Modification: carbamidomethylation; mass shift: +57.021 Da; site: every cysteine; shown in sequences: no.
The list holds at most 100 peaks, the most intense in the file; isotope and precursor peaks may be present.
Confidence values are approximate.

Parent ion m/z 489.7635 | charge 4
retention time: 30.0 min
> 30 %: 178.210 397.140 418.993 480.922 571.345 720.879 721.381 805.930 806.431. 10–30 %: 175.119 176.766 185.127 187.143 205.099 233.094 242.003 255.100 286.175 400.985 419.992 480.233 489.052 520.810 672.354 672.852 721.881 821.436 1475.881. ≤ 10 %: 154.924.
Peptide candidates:
- MTIAVPAERVENEVNKR (high, 90%)
Mass error: -0.5 ppm | Share of listed intensity explained: 55% | Bond coverage: 5 of 16 | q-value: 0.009 | Observed mass: 1955.025 Da | Stretches of unproven order: M1-T2, A4-V5, A7-K16
Fragment annotation:
m/z 175.119: y1
m/z 672.354: y11²⁺
m/z 720.879: y12²⁺
m/z 480.922: y12³⁺
m/z 805.930: y14²⁺
m/z 233.094: b2
m/z 205.099: a2
m/z 185.127: int(IA)
m/z 286.175: int(TIA)
m/z 672.852: y11²⁺ M+1
m/z 721.381: y12²⁺ M+1
m/z 721.881: y12²⁺ M+2
m/z 806.431: y14²⁺ M+1

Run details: The protease used was trypsin. Recorded with HCD fragmentation (instrument: Orbitrap Fusion Lumos).